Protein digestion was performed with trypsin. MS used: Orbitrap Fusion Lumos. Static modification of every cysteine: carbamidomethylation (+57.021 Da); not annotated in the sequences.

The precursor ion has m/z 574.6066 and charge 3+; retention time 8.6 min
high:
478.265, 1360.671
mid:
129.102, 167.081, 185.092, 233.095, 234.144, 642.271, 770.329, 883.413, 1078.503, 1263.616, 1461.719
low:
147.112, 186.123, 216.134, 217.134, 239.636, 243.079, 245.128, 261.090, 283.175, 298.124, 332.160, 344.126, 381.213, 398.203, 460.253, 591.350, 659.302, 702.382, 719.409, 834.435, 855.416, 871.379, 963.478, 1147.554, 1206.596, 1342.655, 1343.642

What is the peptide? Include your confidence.
EMTPGKDEDQLPFSK - 0.99

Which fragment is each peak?
129.102	y1-H2O
147.112	y1
186.123	int GK
216.134	y2-H2O
217.134	int PF-CO
233.095	a2
234.144	y2
239.636	y4++
243.079	b2-H2O
245.128	int PF
261.090	b2
283.175	int PGK
332.160	int PFS
344.126	b3-H2O
381.213	y3
398.203	int PGKD
460.253	y4-H2O
478.265	y4
591.350	y5
642.271	int PGKDED
702.382	y6-NH3
719.409	y6
834.435	y7
963.478	y8
1078.503	y9
1206.596	y10
1263.616	y11
1342.655	y12-H2O
1343.642	y12-NH3
1360.671	y12
1461.719	y13

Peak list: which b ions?
b2.

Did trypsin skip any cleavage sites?
1 skipped, after K6.

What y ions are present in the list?
y1, y2, y3, y4, y5, y6, y7, y8, y9, y10, y11, y12 and y13.